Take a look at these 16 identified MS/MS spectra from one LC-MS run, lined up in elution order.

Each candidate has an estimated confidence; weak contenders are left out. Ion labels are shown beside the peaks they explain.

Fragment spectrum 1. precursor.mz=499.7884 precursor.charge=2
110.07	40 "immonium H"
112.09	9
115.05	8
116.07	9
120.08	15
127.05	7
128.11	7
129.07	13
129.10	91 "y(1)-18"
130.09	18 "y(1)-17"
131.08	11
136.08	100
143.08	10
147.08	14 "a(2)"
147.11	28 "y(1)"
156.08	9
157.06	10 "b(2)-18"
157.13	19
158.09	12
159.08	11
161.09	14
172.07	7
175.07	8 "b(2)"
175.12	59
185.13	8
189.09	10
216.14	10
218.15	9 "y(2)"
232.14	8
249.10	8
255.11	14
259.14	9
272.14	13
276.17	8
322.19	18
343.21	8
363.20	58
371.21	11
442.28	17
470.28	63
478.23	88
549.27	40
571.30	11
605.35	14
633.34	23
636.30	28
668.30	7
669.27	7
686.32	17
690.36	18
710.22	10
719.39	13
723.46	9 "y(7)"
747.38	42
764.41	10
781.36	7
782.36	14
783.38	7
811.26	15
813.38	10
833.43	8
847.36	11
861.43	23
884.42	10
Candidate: SSTGVHVIAK 90%
Modified residues: none; Monoisotopic mass: 997.5556 Da; Cleavages seen: 4 of 9
Probably mixed in: DRVVYGGNSADSTR, charge 3, m/z 499.58; its peaks: 175.12 -> y(1) | 272.14 -> b(2) | 363.20 -> y(3) | 371.21 -> b(3) | 470.28 -> b(4) | 478.23 -> y(4) | 549.27 -> y(5)

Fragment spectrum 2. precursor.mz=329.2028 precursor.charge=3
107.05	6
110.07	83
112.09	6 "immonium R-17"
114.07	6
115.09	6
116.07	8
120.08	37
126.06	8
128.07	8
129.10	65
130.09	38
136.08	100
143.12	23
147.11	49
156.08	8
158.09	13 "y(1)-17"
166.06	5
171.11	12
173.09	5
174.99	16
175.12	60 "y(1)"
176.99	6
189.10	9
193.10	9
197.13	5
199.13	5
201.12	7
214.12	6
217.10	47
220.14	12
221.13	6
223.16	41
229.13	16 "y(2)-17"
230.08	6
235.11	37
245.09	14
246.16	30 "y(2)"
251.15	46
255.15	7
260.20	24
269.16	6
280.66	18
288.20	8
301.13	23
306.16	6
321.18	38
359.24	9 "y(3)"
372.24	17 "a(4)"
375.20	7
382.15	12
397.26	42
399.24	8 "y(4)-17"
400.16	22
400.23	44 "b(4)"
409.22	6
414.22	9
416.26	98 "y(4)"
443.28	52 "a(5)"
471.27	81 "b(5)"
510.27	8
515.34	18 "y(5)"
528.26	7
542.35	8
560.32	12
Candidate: RATAAVGLAR 99%
Modified residues: none; Monoisotopic mass: 984.5829 Da; Cleavages seen: 6 of 9

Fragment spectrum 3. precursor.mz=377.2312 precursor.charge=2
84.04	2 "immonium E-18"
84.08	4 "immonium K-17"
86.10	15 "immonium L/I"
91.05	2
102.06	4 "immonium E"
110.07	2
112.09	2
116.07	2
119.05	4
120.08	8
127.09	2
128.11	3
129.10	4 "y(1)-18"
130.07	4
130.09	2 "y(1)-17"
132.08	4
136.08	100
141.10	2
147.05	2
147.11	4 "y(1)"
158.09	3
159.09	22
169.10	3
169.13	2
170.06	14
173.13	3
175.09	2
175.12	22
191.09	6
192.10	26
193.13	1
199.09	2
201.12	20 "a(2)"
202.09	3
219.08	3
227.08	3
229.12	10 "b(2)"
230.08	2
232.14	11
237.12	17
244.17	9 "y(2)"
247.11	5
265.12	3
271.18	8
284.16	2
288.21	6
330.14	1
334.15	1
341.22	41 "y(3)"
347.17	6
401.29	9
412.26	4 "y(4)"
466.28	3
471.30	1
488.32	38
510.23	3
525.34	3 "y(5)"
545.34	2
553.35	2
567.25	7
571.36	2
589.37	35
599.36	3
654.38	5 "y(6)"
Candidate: VELAPPK 99%
Modified residues: none; Monoisotopic mass: 752.4432 Da; Cleavages seen: 6 of 6

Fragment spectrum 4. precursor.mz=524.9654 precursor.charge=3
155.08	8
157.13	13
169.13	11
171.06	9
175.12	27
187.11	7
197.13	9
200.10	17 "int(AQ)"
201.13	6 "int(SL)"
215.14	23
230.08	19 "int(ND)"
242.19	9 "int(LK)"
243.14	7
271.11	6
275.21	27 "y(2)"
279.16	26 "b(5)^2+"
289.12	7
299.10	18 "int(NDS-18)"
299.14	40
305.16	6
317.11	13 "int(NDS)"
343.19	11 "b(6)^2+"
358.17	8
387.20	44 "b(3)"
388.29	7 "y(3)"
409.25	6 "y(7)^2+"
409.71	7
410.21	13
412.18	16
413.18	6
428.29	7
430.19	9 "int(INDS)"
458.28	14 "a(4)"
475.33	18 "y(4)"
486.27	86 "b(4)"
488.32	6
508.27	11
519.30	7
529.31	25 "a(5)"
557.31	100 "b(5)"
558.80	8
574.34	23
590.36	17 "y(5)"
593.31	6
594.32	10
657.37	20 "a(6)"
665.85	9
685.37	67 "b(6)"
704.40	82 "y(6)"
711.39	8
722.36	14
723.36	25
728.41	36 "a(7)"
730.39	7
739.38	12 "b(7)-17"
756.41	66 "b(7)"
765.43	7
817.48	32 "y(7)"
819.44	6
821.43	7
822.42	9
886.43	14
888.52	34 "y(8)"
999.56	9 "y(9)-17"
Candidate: RTEVAQAINDSLKK 99%
Modified residues: none; Monoisotopic mass: 1571.8631 Da; Cleavages seen: 10 of 13

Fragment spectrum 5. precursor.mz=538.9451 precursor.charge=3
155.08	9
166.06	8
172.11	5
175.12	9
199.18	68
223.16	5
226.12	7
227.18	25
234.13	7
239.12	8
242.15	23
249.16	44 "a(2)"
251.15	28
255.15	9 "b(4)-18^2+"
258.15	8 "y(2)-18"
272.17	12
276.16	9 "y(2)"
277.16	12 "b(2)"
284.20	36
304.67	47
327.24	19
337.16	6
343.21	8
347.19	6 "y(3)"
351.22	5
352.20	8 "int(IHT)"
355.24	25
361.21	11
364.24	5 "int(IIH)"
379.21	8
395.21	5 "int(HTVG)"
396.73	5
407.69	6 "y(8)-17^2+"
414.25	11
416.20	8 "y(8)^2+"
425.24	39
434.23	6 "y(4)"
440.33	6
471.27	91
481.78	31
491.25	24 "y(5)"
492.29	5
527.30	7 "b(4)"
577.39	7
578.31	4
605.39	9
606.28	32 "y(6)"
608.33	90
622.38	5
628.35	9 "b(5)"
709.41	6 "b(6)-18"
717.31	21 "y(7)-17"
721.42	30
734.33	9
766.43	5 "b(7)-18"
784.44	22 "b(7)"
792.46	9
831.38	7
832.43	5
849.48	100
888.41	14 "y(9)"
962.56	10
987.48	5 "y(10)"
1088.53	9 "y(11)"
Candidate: YIIHTVGPQDGSAEK 99%
Modified residues: none; Monoisotopic mass: 1613.8049 Da; Cleavages seen: 10 of 14
Probably mixed in: LLGALHGAAPR, charge 2, m/z 538.33; its peaks: 175.12 -> y(1) | 227.18 -> b(2) | 272.17 -> y(2) | 284.20 -> b(3) | 343.21 -> y(3) | 355.24 -> b(4) | 414.25 -> y(4) | 471.27 -> y(5) | 608.33 -> y(6) | 721.42 -> y(7) | 792.46 -> y(8) | 849.48 -> y(9) | 962.56 -> y(10)

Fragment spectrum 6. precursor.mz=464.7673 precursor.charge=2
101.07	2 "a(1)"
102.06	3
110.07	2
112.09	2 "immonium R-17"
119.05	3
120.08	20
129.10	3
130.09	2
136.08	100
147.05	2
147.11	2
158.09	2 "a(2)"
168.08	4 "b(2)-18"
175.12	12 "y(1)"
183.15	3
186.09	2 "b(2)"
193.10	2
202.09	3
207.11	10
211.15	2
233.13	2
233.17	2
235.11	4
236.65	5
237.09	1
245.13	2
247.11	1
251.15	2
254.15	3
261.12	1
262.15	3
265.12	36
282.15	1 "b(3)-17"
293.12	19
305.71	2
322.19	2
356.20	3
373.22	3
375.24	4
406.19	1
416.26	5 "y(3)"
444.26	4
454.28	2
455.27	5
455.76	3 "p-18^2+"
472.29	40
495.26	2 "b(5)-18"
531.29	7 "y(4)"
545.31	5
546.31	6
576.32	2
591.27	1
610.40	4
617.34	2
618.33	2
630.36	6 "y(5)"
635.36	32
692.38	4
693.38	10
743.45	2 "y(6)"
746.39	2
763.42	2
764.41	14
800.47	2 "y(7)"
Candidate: QGIVDLQR 90%
Modified residues: none; Monoisotopic mass: 927.5138 Da; Cleavages seen: 6 of 7
Probably mixed in: YAFTAPTR, charge 2, m/z 463.74; its peaks: 235.11 -> b(2) | 373.22 -> y(3) | 444.26 -> y(4) | 545.31 -> y(5) | 692.38 -> y(6) | 763.42 -> y(7)

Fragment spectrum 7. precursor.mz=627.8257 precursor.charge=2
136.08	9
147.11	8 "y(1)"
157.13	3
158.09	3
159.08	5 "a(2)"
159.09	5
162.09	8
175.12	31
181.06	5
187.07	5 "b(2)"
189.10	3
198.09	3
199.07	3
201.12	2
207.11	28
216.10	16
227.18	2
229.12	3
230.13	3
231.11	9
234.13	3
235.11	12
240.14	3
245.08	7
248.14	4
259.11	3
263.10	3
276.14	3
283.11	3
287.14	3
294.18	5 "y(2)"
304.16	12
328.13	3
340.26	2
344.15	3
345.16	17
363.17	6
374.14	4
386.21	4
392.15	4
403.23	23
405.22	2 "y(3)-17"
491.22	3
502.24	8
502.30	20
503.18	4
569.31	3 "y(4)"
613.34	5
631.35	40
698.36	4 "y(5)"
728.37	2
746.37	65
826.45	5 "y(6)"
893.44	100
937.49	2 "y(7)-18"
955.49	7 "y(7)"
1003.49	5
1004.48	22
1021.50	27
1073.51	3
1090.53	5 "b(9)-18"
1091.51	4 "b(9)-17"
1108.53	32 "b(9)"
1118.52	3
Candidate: DAIEKEFQFK 90%
Modified residues: none; Monoisotopic mass: 1253.6292 Da; Cleavages seen: 7 of 9
Probably mixed in: FSQFDEVVER, charge 2, m/z 628.31; its peaks: 175.12 -> y(1) | 235.11 -> b(2) | 304.16 -> y(2) | 363.17 -> b(3) | 403.23 -> y(3) | 502.30 -> y(4) | 631.35 -> y(5) | 746.37 -> y(6) | 893.44 -> y(7) | 1021.50 -> y(8)

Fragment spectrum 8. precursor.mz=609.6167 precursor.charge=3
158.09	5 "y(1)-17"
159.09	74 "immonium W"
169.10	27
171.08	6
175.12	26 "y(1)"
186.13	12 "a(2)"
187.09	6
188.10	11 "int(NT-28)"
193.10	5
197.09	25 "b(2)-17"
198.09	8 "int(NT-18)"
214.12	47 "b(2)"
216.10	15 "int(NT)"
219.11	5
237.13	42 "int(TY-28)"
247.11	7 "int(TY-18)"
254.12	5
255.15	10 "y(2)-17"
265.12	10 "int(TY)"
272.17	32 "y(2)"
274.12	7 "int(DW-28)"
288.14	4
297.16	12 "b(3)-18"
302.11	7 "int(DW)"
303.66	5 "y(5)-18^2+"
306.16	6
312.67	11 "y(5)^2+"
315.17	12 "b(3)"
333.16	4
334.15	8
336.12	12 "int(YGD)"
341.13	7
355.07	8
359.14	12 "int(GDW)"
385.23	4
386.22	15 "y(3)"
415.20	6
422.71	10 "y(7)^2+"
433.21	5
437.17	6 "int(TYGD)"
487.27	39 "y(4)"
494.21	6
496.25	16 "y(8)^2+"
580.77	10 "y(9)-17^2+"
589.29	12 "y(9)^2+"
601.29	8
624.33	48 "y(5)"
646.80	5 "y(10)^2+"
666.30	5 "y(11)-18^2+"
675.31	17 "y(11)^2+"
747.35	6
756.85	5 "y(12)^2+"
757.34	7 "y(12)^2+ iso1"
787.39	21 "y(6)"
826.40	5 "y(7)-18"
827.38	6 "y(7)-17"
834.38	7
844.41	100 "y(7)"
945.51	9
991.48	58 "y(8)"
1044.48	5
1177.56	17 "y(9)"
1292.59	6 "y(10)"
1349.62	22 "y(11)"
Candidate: VNTYGDWFGYHTNPR 99%
Modified residues: none; Monoisotopic mass: 1825.8172 Da; Cleavages seen: 13 of 14

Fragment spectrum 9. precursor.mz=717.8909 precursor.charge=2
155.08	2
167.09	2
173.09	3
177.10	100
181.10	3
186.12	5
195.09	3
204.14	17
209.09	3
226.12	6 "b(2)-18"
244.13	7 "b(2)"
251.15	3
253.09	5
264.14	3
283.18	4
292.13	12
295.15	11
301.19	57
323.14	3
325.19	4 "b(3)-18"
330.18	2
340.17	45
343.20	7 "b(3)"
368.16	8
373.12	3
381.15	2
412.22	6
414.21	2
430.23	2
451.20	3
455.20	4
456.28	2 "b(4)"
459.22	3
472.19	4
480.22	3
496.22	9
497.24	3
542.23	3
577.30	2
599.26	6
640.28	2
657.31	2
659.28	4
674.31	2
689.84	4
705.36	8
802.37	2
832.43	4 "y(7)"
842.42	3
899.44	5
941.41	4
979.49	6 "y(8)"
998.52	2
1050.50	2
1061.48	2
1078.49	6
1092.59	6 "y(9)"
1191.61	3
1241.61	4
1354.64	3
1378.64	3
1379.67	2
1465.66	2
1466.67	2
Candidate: DKVIFIPC(+57.02)DVTK 90%
Modified residues: carbamidomethylation on C8; Monoisotopic mass: 1433.7588 Da; Cleavages seen: 4 of 11

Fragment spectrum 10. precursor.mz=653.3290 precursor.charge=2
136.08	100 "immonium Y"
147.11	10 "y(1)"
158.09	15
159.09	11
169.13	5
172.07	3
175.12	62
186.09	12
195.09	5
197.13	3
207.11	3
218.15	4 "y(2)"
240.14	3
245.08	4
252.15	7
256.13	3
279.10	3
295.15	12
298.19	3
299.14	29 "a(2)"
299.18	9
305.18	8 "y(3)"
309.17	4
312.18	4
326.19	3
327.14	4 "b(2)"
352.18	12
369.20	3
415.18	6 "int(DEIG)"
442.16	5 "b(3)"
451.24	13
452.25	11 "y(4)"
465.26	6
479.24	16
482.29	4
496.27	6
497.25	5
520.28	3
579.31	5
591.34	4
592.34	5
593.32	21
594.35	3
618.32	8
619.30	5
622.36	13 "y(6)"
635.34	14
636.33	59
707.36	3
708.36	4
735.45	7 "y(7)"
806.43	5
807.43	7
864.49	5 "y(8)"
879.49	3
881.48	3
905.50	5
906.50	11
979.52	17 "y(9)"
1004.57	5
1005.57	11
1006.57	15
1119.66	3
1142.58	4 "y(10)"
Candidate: YYDEIGIFSAK 90%
Modified residues: none; Monoisotopic mass: 1304.6289 Da; Cleavages seen: 9 of 10

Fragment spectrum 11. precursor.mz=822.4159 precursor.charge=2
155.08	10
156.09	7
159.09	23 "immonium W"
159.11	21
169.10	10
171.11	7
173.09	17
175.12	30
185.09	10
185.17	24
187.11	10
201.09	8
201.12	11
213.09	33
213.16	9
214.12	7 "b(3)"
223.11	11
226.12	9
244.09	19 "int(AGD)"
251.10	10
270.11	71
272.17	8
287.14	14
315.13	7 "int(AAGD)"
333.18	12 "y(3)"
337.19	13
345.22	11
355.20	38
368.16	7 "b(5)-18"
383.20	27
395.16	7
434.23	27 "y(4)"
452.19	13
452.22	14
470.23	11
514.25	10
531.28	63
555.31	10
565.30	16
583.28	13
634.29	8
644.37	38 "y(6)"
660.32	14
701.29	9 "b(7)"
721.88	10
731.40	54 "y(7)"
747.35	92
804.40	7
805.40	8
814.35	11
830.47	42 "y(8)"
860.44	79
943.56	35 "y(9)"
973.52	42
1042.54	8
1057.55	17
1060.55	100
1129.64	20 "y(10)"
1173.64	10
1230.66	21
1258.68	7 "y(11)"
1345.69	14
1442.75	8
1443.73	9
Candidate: AAAGDEWLVSPITGEK 90%
Modified residues: none; Monoisotopic mass: 1642.8203 Da; Cleavages seen: 9 of 15
Probably mixed in: EAPDGLSLLSEPVC(+57.02)R, charge 2, m/z 821.91; its peaks: 175.12 -> y(1) | 201.09 -> b(2) | 531.28 -> y(4) | 583.28 -> b(6) | 660.32 -> y(5) | 747.35 -> y(6) | 860.44 -> y(7) | 973.52 -> y(8) | 1060.55 -> y(9) | 1173.64 -> y(10) | 1230.66 -> y(11) | 1345.69 -> y(12) | 1442.75 -> y(13)

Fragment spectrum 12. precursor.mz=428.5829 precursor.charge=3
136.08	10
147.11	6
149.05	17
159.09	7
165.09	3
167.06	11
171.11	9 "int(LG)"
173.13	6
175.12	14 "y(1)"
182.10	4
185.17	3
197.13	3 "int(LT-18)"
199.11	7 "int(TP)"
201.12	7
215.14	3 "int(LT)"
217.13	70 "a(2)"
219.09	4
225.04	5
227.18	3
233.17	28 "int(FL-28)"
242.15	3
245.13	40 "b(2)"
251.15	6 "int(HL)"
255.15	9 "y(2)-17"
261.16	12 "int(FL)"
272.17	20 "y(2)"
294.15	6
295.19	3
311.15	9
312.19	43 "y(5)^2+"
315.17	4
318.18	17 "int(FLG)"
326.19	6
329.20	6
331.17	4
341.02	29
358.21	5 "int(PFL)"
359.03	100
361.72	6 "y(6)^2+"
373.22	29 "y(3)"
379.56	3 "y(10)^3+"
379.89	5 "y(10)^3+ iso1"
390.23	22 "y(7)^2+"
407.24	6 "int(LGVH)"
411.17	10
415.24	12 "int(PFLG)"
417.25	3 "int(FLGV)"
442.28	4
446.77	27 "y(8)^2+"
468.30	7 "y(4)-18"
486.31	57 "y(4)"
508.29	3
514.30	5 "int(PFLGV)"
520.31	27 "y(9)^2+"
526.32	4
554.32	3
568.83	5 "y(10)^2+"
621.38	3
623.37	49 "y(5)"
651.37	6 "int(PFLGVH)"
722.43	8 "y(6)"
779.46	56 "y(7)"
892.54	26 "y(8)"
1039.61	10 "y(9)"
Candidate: FPFLGVHLTPR 99%
Modified residues: none; Monoisotopic mass: 1282.7186 Da; Cleavages seen: 10 of 10

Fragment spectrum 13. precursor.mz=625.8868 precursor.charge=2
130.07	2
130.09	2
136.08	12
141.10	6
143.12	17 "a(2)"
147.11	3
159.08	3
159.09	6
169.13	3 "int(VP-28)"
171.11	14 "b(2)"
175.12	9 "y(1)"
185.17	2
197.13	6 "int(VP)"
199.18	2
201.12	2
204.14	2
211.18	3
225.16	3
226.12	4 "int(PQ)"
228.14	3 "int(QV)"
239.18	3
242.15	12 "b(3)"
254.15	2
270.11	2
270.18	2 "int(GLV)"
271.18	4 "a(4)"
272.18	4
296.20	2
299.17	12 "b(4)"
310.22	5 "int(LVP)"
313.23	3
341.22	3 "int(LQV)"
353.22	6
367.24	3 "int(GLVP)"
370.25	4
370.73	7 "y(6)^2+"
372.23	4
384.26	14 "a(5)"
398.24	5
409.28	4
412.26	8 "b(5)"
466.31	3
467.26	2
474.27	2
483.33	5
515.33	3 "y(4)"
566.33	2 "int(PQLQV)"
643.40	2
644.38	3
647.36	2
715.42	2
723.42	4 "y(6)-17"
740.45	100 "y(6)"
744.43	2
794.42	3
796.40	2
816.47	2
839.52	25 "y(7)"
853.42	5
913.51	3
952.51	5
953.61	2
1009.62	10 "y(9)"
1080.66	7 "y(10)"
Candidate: GLAGLVPQLQVR 99%
Modified residues: none; Monoisotopic mass: 1249.7507 Da; Cleavages seen: 7 of 11

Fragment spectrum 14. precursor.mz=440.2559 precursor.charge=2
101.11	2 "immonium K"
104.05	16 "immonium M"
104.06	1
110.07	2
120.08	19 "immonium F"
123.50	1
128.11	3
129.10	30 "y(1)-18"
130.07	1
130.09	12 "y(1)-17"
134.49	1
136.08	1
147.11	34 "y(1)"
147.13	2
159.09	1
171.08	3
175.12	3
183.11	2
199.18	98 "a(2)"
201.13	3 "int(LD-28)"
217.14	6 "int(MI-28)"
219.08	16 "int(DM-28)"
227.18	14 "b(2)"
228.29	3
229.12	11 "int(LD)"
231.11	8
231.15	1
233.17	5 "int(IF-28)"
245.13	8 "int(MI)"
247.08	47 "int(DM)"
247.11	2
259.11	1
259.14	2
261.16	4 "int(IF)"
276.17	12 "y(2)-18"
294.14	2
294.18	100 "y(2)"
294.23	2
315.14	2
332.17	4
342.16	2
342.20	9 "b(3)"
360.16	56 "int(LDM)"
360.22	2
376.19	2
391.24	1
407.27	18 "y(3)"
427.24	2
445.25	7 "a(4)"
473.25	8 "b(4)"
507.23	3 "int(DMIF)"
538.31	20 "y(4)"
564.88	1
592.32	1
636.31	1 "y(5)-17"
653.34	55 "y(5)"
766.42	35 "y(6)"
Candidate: LLDMIFK 99%
Modified residues: none; Monoisotopic mass: 878.4936 Da; Cleavages seen: 6 of 6

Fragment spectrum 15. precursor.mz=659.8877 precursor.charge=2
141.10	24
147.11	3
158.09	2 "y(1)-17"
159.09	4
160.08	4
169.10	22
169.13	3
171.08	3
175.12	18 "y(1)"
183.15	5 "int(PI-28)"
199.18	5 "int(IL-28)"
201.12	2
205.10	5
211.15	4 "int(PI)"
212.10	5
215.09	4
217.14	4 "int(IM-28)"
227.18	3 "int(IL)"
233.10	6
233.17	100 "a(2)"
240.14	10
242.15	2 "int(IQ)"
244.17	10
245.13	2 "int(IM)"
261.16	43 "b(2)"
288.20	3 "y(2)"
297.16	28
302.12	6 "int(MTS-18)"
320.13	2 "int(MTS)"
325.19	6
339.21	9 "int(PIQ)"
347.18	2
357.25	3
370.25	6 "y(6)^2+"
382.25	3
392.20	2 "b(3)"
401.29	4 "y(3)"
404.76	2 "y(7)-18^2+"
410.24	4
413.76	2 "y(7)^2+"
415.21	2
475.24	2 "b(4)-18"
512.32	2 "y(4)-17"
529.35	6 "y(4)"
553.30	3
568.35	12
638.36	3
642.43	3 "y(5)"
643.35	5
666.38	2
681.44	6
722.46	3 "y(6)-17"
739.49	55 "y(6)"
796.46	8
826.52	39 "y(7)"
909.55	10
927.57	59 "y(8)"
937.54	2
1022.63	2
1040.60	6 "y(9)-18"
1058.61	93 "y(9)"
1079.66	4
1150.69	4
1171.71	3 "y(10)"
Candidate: FIMTSPIQILR 99%
Modified residues: none; Monoisotopic mass: 1317.7479 Da; Cleavages seen: 10 of 10

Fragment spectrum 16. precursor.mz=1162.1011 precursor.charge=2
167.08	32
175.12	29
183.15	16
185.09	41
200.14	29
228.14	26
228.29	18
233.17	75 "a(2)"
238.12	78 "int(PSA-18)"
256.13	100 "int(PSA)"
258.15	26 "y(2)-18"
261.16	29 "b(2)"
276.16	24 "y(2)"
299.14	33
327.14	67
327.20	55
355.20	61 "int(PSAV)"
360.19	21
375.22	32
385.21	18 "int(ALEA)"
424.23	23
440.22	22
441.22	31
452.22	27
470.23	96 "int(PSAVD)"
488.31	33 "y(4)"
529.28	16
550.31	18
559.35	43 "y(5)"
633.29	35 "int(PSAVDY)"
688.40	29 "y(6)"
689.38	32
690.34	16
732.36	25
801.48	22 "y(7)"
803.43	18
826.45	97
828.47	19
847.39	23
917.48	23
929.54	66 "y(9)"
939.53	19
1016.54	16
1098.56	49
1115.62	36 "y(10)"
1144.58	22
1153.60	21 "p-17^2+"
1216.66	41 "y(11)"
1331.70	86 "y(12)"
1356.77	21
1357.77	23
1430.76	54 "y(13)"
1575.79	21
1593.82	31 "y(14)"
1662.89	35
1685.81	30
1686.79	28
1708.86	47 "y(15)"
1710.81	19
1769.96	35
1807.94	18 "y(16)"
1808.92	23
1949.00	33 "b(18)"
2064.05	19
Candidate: FIPSAVDYVDTWGALEALVEK 99%
Modified residues: none; Monoisotopic mass: 2322.1784 Da; Cleavages seen: 15 of 20

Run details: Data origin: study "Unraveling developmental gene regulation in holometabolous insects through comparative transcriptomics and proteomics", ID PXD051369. Biological source: Bombyx mori. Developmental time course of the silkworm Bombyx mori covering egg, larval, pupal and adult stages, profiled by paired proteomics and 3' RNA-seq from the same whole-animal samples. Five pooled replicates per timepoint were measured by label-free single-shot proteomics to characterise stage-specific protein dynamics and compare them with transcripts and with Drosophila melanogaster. Sample conditions: material: whole animal; time: egg, freshly laid (white); stage: egg. Protease: trypsin. Instrument used: Orbitrap Exploris 480. Fragmentation used: HCD.